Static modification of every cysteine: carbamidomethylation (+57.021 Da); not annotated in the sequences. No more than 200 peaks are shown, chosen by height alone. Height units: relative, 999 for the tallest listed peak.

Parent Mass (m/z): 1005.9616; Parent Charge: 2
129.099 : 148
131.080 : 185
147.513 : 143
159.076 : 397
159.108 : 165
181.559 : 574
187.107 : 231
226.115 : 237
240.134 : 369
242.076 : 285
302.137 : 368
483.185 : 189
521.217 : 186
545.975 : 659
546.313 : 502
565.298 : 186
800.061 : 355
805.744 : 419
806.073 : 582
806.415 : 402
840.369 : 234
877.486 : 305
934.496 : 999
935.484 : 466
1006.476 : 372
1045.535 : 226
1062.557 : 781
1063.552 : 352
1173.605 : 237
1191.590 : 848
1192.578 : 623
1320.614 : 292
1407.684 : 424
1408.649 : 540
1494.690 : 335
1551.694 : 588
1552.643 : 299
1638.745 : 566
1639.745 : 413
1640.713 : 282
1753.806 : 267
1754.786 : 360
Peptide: ASVDSGSSEEQGGSSRALVST 99%
Chemical formula: C78H131N25O37
Theoretical neutral mass: 2009.9138 Da
Intensity explained: 50%
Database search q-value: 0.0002
Protein: Polymeric immunoglobulin receptor (PIGR, P01833)
Protein positions: 623-643
Organism: Homo sapiens
Neutral mass: 2009.909 Da
Residues whose order the peaks leave open: A1-S2, G13-T21
Peak labels:
mz,ion
131.080,a2
159.076,b2
187.107,internal SV
240.134,b3-H2O
302.137,internal SVD
877.486,y9
934.496,y10
1045.535,y11-NH3
1062.557,y11
1063.552,y11 13C
1173.605,y12-H2O
1191.590,y12
1320.614,y13
1407.684,y14
1494.690,y15
1551.694,y16
1638.745,y17
1639.745,y17 13C
1753.806,y18

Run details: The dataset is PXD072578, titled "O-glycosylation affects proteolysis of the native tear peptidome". Origin (species): Homo sapiens. Sample details: material: tear fluid; extract: endogenous peptides (10 kDa filtrate). No protease digestion was performed before the peptides were measured. Fragmentation was carried out by HCD, with Orbitrap Eclipse as the instrument.